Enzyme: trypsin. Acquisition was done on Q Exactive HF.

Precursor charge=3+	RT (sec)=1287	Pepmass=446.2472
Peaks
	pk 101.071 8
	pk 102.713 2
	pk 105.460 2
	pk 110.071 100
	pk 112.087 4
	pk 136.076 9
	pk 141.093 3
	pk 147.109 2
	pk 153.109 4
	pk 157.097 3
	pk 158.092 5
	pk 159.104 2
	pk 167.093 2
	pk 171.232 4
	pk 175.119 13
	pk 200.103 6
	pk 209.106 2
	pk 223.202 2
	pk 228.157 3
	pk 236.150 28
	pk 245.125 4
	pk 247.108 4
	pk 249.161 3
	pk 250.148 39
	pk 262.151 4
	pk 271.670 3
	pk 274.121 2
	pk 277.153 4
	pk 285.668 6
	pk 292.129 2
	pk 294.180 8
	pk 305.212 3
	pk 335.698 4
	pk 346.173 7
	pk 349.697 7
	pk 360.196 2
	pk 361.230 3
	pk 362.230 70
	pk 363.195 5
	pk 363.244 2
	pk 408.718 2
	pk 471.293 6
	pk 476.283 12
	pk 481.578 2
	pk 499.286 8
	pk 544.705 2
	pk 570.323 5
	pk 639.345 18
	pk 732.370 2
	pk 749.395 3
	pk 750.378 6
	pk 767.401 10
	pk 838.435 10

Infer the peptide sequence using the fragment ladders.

With m/z 446.2472 and charge 3+, the precursor has a neutral mass of 1335.720 Da.

y-ion ladder, read starting at the C-terminus, from H2O plus a proton (19.018):
y1 175.119: +156.101 = R
y2 262.151: +87.032 = S
y3 363.195: +101.044 = T
y4 476.283: +113.088 = L/I
y5 639.345: +163.062 = Y
y6 767.401: +128.056 = Q
y7 838.435: +71.034 = A
Last y ion to whole peptide (MH+): 498.29 = a gap that could be G + H, or P + P, after taking off the terminal +304.21

b series read N-terminus first; origin at a proton (1.007):
b1 362.230: +361.223 = G with the terminal +304.21
b2 499.286: +137.056 = H
b3 570.323: +71.037 = A

The match is (itraq8)-GHAQYLTSR (calculated mass 1335.720 Da). The ladders do not distinguish L from I.

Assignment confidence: almost certain
Ion assignments: [(101.07, "immonium Q"), (110.07, "immonium H"), (112.09, "immonium R-NH3"), (136.08, "immonium Y"), (158.09, "y1-NH3"), (175.12, "y1"), (200.10, "int(AQ)"), (245.13, "y2-NH3"), (250.15, "b2++"), (262.15, "y2"), (277.15, "int(YL)"), (285.67, "b3++"), (292.13, "int(QY)"), (305.21, "tag ion"), (346.17, "y3-NH3"), (349.70, "b4++"), (362.23, "b1"), (363.20, "y3"), (471.29, "a2"), (476.28, "y4"), (499.29, "b2"), (570.32, "b3"), (639.35, "y5"), (749.40, "y6-H2O"), (750.38, "y6-NH3"), (767.40, "y6"), (838.44, "y7")]